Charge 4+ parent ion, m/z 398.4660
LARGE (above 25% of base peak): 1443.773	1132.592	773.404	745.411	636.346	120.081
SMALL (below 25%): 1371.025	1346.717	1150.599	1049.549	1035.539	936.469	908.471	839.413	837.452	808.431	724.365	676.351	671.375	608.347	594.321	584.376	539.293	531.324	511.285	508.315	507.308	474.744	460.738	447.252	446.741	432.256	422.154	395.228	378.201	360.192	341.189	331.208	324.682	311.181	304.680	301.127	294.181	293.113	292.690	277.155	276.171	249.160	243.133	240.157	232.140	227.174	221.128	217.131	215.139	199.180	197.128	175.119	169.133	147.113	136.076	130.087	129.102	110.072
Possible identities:
  FPGRPVEHYLTFK [99%]
Modifications: none
Formula: C77H111N19O18
Monoisotopic mass: 1589.8354 Da
Error: -0.3 ppm
Bonds covered: 8 of 12
Precursor neutral mass: 1589.835 Da
Fragment annotation: 147.113: y1; 294.181: y2; 395.228: y3; 508.315: y4; 671.375: y5; 808.431: y6; 1346.717: y11; 1443.773: y12; 460.738: b8^2; 129.102: y1-H2O; 130.087: y1-NH3; 276.171: y2-H2O; 277.155: y2-NH3; 378.201: y3-NH3; 636.346: y10-H2O^2; 217.131: a2; 169.133: internal-PV-CO; 197.128: internal-PV; 215.139: internal-LT; 301.127: internal-HY; 311.181: internal-PGR; 110.072: imm H; 120.081: imm F; 136.076: imm Y

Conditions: The sample is from Sordaria macrospora. Sample details: material: mycelium; medium: biomalt maize medium (BMM), liquid; time: 3 days growth; extract: anti-TagRFP-T pulldown, in-gel tryptic digest. The sample was digested using trypsin. Mass spectrometer used: Q Exactive HF. Peaks come from MaxQuant's processed lists, in which most multiply charged fragments are given as 1+.